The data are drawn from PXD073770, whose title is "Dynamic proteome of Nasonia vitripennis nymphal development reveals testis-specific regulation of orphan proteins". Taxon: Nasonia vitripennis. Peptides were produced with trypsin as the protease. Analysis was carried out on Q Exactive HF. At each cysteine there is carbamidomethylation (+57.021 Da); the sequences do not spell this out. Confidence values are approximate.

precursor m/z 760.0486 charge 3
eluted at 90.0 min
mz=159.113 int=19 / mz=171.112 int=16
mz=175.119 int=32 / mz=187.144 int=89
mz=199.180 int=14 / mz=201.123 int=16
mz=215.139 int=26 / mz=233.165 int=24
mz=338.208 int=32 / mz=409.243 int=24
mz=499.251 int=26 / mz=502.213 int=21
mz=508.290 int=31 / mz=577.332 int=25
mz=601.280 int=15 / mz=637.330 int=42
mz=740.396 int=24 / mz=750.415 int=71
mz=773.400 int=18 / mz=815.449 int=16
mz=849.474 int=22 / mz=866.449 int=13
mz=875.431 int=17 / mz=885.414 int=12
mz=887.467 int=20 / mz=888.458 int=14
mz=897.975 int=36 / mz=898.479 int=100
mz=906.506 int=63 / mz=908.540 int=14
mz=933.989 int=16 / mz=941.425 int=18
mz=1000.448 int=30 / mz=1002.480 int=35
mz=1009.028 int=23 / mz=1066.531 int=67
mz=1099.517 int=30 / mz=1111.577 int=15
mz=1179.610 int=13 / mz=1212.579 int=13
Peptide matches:
1. LGEAQPTTSDVICGVIESFVR [99%]
Modified residues: only the fixed ones
Molecular formula: C98H160N26O34S
Calculated monoisotopic mass: 2277.1311 Da
Precursor mass error: -3.1 ppm
Explained intensity: 43%
Backbone bonds with an ion: 12 of 20
Protein match: Cullin-2 (100114184, A0A7M7Q3V9)
Residues: 175-195
Species: Nasonia vitripennis
Peak identities:
mz=159.113 int=19 ? / mz=171.112 int=16 b2+
mz=175.119 int=32 y1+ / mz=187.144 int=89 ?
mz=199.180 int=14 ? / mz=201.123 int=16 ?
mz=215.139 int=26 ? / mz=233.165 int=24 ?
mz=338.208 int=32 ? / mz=409.243 int=24 ?
mz=499.251 int=26 b5+ / mz=502.213 int=21 int PTTSD
mz=508.290 int=31 y4+ / mz=577.332 int=25 ?
mz=601.280 int=15 int PTTSDV / mz=637.330 int=42 y5+
mz=740.396 int=24 ? / mz=750.415 int=71 y6+
mz=773.400 int=18 ? / mz=815.449 int=16 ?
mz=849.474 int=22 y7+ / mz=866.449 int=13 ?
mz=875.431 int=17 ? / mz=885.414 int=12 b9+
mz=887.467 int=20 ? / mz=888.458 int=14 ?
mz=897.975 int=36 ? / mz=898.479 int=100 ?
mz=906.506 int=63 y8+ / mz=908.540 int=14 ?
mz=933.989 int=16 ? / mz=941.425 int=18 ?
mz=1000.448 int=30 b10+ / mz=1002.480 int=35 ?
mz=1009.028 int=23 ? / mz=1066.531 int=67 y9+
mz=1099.517 int=30 b11+ / mz=1111.577 int=15 ?
mz=1179.610 int=13 y10+ / mz=1212.579 int=13 ?